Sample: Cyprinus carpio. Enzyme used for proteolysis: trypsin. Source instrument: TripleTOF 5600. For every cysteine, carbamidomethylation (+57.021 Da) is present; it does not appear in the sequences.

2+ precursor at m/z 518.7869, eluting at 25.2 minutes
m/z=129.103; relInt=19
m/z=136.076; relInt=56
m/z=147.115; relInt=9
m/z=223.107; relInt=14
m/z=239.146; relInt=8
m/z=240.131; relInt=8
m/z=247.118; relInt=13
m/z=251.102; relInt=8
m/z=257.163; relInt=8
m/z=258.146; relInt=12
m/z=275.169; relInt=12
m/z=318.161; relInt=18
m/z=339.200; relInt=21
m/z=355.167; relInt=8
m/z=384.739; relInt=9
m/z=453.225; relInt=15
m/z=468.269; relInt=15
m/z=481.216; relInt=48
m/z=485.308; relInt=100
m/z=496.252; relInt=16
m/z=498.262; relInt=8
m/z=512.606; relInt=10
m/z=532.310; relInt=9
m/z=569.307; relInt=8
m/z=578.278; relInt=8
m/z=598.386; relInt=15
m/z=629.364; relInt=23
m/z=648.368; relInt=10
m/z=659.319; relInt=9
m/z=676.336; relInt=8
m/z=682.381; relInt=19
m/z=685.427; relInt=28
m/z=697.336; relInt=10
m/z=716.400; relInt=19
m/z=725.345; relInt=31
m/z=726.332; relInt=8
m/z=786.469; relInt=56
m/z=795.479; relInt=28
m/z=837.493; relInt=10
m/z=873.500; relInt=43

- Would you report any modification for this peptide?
  No.

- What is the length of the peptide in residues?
  9 residues long.

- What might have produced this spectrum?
  YSTSLPIQK, probability 0.99

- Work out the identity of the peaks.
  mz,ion
147.115,y_1
275.169,y_2
485.308,y_4
598.386,y_5
685.427,y_6
786.469,y_7
873.500,y_8
251.102,b_2
129.103,y_1-18
258.146,y_2-17
384.739,y_7-18^2+
223.107,a_2
339.200,int. PIQ
136.076,imm Y

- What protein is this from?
  Ig-like domain-containing protein (A0A8C2AY53), residues 414 to 422 (not unique: other genes encoding it, 9).

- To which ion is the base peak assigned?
  The signal at m/z 485.308 is annotated y_4: the last 4 residues (PIQK), charge 1+.

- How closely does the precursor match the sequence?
  Computed m/z 518.7873, giving -0.8 ppm error.

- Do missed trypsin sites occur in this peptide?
  None were missed.